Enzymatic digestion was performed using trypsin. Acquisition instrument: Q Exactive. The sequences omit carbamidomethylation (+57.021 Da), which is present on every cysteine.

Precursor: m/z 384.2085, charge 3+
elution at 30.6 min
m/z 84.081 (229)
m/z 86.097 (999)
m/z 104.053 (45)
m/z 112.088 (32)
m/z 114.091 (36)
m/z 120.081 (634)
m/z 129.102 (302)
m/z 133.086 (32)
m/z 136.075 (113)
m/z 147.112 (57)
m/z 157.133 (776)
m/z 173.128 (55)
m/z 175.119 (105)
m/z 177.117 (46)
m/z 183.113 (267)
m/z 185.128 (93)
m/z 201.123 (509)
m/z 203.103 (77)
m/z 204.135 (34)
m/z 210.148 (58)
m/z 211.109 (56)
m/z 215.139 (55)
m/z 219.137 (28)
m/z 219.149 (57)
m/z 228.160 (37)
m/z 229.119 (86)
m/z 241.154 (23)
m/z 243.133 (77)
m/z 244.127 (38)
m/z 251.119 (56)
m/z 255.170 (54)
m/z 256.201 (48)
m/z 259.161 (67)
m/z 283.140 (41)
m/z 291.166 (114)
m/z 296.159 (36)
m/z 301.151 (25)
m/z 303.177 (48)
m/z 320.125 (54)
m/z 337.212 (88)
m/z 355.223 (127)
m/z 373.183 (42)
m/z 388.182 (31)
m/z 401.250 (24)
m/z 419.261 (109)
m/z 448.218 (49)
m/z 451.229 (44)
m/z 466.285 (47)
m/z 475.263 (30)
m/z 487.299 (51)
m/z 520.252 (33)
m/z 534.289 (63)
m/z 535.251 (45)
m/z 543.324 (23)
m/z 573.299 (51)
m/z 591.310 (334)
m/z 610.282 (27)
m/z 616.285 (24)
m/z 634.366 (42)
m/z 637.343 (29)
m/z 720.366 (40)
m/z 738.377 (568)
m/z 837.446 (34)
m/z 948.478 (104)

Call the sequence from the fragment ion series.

Converting the precursor at m/z 384.2085 (3+) to neutral mass gives 1149.604 Da.

y ladder (C-terminus first), start = water + proton (19.018):
y1 147.112: +128.094 = K
y2 204.135: +57.023 = G
y3 291.166: +87.031 = S
y4 419.261: +128.095 = K
y5 534.289: +115.028 = D
y6 591.310: +57.021 = G
y7 738.377: +147.067 = F
y8 837.446: +99.069 = V
MH+ - last y ion: 313.16 = an unresolved gap

That gives <gap 313.16>VFGDKSGK; these steps do not settle the rest.

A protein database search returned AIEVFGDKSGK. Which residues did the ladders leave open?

- AIE: calculated 313.164, observed 313.16
The whole peptide comes to 1149.603 Da, against 1149.604 measured.

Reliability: very high
Matched peaks: y1 at 147.11; y2 at 204.14; y3 at 291.17; y4 at 419.26; y5 at 534.29; y6 at 591.31; y6^2+ at 296.16; y7 at 738.38; y8 at 837.45; b2 at 185.13; y1-18 at 129.10; y4-18 at 401.25; y6-18 at 573.30; y7-18 at 720.37; y9-18 at 948.48; a2 at 157.13; internal EV-28 at 201.12; internal EV-18 at 211.11; internal IE-28 at 215.14; internal EV at 229.12; internal IE at 243.13; internal GDK at 301.15; internal FGD at 320.13; internal GDKS at 388.18; internal FGDK at 448.22; imm K-17 at 84.08; imm L/I at 86.10; imm F at 120.08